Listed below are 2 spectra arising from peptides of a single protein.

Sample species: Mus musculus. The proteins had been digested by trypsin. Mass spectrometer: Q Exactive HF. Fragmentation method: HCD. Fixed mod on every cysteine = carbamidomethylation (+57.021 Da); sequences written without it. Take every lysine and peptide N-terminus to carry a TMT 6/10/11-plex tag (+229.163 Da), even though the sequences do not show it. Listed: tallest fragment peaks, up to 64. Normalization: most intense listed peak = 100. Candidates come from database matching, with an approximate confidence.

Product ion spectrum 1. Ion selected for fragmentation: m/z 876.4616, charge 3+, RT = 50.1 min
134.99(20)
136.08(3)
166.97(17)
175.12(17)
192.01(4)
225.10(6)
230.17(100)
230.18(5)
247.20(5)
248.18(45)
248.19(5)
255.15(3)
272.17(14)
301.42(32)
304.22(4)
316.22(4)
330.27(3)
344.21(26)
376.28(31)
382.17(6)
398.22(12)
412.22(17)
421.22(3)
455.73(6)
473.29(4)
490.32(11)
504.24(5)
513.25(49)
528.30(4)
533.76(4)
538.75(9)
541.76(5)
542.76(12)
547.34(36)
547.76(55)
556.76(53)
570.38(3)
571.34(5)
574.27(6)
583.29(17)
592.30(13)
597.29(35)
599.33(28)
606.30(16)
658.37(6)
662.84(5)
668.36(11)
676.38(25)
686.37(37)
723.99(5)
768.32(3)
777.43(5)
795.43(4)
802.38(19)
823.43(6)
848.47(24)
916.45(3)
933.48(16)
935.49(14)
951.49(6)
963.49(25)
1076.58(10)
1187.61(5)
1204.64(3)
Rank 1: NPSASHSDSVLVQIDATEGNK
How sure: firm, 99%
Assigned peaks:
m/z 376.28: y1
m/z 490.32: y2
m/z 547.34: y3
m/z 676.38: y4
m/z 777.43: y5
m/z 848.47: y6
m/z 963.49: y7
m/z 1076.58: y8
m/z 1204.64: y9
m/z 344.21: b1
m/z 528.30: b3
m/z 599.33: b4
m/z 686.37: b5
m/z 823.43: b6
m/z 412.22: b6^2
m/z 455.73: b7^2
m/z 513.25: b8^2
m/z 556.76: b9^2
m/z 606.30: b10^2
m/z 662.84: b11^2
m/z 473.29: y2-NH3
m/z 658.37: y4-H2O
m/z 1187.61: y9-NH3
m/z 668.36: b5-H2O
m/z 504.24: b8-H2O^2
m/z 547.76: b9-H2O^2
m/z 597.29: b10-H2O^2
m/z 316.22: a1
m/z 571.34: a4
m/z 795.43: a6
m/z 225.10: int SH
m/z 230.17: intact tag

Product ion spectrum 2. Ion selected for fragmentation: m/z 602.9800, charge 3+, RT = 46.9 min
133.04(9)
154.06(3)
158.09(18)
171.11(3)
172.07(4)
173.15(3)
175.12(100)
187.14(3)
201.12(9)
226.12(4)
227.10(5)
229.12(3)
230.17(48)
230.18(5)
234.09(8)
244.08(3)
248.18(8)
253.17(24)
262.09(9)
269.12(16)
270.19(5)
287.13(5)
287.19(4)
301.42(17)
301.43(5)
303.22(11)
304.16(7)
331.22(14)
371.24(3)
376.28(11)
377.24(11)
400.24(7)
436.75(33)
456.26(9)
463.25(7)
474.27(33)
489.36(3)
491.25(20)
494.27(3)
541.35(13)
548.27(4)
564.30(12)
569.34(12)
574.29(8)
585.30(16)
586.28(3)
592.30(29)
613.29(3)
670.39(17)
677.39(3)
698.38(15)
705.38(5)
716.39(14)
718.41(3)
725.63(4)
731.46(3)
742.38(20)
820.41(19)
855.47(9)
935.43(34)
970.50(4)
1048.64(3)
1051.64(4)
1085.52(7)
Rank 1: TCTLDDLREGIER
How sure: firm, 99%
Assigned peaks:
m/z 175.12: y1
m/z 304.16: y2
m/z 474.27: y4
m/z 436.75: y7^2
m/z 494.27: y8^2
m/z 331.22: b1
m/z 491.25: b2
m/z 592.30: b3
m/z 705.38: b4
m/z 820.41: b5
m/z 935.43: b6
m/z 158.09: y1-NH3
m/z 287.13: y2-NH3
m/z 456.26: y4-H2O
m/z 585.30: y5-H2O
m/z 586.28: y5-NH3
m/z 742.38: y6-NH3
m/z 855.47: y7-NH3
m/z 970.50: y8-NH3
m/z 1085.52: y9-NH3
m/z 574.29: b3-H2O
m/z 303.22: a1
m/z 463.25: a2
m/z 564.30: a3
m/z 677.39: a4
m/z 171.11: int GI
m/z 201.12: int LD-CO
m/z 229.12: int LD
m/z 234.09: int CT-CO
m/z 244.08: int CT-H2O
m/z 262.09: int CT
m/z 270.19: int LR
m/z 133.04: imm. C(cam)
m/z 230.17: intact tag

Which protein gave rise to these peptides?
Intermembrane lipid transfer protein VPS13C (Vps13c, Q8BX70).